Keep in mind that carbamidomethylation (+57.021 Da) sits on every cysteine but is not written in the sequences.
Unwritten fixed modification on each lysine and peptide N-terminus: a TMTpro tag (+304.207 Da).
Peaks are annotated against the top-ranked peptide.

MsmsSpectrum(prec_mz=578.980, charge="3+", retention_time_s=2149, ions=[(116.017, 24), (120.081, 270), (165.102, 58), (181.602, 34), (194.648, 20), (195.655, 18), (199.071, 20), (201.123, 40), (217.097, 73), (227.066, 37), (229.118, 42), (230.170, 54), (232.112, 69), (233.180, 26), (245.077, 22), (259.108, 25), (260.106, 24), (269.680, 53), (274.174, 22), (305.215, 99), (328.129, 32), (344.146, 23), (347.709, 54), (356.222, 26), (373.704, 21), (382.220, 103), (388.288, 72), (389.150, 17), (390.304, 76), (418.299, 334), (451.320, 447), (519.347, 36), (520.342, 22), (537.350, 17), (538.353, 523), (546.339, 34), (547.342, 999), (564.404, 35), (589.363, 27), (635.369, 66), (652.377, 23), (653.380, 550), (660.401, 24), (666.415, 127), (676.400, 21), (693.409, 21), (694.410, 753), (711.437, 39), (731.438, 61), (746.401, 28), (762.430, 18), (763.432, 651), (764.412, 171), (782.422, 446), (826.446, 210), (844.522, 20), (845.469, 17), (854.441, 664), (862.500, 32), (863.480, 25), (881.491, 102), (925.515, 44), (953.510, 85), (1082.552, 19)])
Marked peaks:
- b2+, 547.34
- b3+, 694.41
- b4+, 854.44
- y3+, 653.38
- y2+, 538.35
- y1+, 451.32
- y4+, 782.42
- b1+, 418.30
- imm(F), 120.08
- a4+, 826.45
- y4-H2O+, 764.41
- a3+, 666.42
- y5+, 881.49
- whole tag, 305.22
- b5+, 953.51
- a1+, 390.30
- CV-CO internal, 232.11
- y3-H2O+, 635.37
- y2++, 269.68
- a5+, 925.52
- VE internal, 229.12
- VE-CO internal, 201.12
- ED-H2O internal, 227.07
- a2+, 519.35
- y5-H2O+, 863.48
- CV internal, 260.11
- VED internal, 344.15
- ED internal, 245.08
- y2-H2O+, 520.34
- b3-H2O+, 676.40
- b6+, 1082.55
- CVE internal, 389.15
Likeliest peptide: IEFCVEDSK (near certain, 99%)
PTMs: only the fixed ones
Molecular formula: C64[13C]14H125N13[15N]4O24S
Monoisotopic mass: 1733.9155 Da
Bond coverage: 8 of 8
Taxon: Mus musculus
Neutral mass: 1733.918 Da
Peptide ends: one end was not made by the enzyme
Order taken from the database: none

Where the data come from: Species: Mus musculus. Sample details: multiplex: pooled TMTpro-16plex channels of mixed experimental conditions. Enzyme used for proteolysis: trypsin. The measurements used Orbitrap Eclipse as the mass spectrometer and HCD for fragmentation.